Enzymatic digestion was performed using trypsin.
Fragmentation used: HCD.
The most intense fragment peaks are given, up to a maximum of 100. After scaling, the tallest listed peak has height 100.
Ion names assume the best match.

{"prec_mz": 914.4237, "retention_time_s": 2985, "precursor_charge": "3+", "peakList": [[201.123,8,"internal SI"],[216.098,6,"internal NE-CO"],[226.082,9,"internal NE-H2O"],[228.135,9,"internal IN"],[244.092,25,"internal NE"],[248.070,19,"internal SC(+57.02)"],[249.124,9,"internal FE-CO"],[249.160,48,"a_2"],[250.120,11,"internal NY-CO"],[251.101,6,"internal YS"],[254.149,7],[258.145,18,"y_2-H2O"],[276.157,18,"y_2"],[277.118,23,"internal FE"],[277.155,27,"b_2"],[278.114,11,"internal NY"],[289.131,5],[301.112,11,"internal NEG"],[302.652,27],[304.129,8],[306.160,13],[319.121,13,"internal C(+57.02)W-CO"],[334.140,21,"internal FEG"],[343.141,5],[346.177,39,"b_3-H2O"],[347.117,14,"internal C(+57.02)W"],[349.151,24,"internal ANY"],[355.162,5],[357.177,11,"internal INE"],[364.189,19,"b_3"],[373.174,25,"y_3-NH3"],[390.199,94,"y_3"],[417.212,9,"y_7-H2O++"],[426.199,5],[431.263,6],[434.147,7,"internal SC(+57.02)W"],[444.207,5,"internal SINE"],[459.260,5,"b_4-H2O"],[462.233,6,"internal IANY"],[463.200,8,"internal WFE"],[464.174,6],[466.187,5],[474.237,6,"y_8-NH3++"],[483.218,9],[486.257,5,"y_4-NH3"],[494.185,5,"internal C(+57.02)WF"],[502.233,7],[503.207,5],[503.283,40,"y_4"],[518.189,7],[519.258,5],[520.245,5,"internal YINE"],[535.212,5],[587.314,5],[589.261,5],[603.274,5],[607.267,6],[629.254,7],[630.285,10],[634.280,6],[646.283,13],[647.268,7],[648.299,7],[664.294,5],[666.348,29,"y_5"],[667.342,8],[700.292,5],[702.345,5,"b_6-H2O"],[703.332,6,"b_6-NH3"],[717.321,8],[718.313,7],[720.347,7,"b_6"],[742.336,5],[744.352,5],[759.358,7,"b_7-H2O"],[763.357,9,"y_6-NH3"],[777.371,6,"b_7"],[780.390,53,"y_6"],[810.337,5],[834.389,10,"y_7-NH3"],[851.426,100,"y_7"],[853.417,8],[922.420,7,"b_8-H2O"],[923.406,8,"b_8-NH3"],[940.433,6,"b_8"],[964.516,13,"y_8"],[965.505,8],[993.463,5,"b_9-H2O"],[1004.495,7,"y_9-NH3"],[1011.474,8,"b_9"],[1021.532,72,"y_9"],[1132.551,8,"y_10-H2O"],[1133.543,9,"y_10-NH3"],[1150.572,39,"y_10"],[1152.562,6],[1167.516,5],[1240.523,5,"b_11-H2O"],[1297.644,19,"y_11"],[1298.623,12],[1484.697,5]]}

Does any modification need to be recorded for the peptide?
Yes, it is modified: carbamidomethylation on C11.

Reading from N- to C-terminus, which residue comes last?
Lysine, K.

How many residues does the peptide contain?
Peptide length = 23 residues.

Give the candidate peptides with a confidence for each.
1. IYSINEGYASC(+57.02)WFEGIANYINEK [very strong]

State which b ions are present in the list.
b2, b3, b6, b7, b8 and b9.

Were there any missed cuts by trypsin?
No, none.

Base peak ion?
Ion y_7 is the peak at m/z 851.426: the last 7 residues (ANYINEK), charge 1+.